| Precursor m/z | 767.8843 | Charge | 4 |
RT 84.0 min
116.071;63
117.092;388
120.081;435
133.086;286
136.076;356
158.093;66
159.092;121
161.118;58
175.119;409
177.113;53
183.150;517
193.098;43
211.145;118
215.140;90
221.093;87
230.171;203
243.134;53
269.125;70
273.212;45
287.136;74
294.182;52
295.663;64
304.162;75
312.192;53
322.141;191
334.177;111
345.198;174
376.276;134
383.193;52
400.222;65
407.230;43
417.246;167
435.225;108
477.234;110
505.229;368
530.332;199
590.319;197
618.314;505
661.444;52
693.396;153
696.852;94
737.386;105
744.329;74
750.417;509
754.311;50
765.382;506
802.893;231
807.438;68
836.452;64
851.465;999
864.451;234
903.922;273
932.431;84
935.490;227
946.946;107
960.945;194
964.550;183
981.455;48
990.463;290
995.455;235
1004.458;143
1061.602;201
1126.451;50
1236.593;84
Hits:
1) [TMT6plex]-DC[Carbamidomethyl]IFVAWDRPDSDGGSPITGYLIER | 99%
Mass error: +5.5 ppm
Intensity explained: 83%
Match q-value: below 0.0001
Assignments:
116.071;63 <?>
117.092;388 <?>
120.081;435 <Imm-F>
133.086;286 <?>
136.076;356 <Imm-Y>
158.093;66 <y_1-NH3>
159.092;121 <Imm-W>
161.118;58 <?>
175.119;409 <y_1>
177.113;53 <?>
183.150;517 <internal PI-CO>
193.098;43 <internal GY-CO>
211.145;118 <internal PI>
215.140;90 <internal IT>
221.093;87 <internal GY>
230.171;203 <whole tag>
243.134;53 <internal IE>
269.125;70 <?>
273.212;45 <?>
287.136;74 <y_2-NH3>
294.182;52 <internal PIT-H2O>
295.663;64 <?>
304.162;75 <y_2>
312.192;53 <internal PIT>
322.141;191 <internal TGY>
334.177;111 <internal GYL>
345.198;174 <b_1>
376.276;134 <?>
383.193;52 <?>
400.222;65 <y_3-NH3>
407.230;43 <?>
417.246;167 <y_3>
435.225;108 <internal ITGY>
477.234;110 <a_2>
505.229;368 <b_2>
530.332;199 <y_4>
590.319;197 <a_3>
618.314;505 <b_3>
661.444;52 <?>
693.396;153 <y_5>
696.852;94 <b_9²⁺>
737.386;105 <a_4>
744.329;74 <?>
750.417;509 <y_6>
754.311;50 <?>
765.382;506 <b_4>
802.893;231 <b_11²⁺>
807.438;68 <?>
836.452;64 <a_5>
851.465;999 <y_7>
864.451;234 <b_5>
903.922;273 <b_13²⁺>
932.431;84 <b_14²⁺>
935.490;227 <b_6>
946.946;107 <?>
960.945;194 <b_15²⁺>
964.550;183 <y_8>
981.455;48 <?>
990.463;290 <?>
995.455;235 <b_16-H2O²⁺>
1004.458;143 <b_16²⁺>
1061.602;201 <y_9>
1126.451;50 <?>
1236.593;84 <b_8>

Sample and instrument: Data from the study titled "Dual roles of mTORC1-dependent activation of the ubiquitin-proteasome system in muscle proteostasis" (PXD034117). The sample originates from Mus musculus. Sample conditions: material: skeletal muscle. Digestion of the proteins employed trypsin. Data were collected on Q Exactive HF.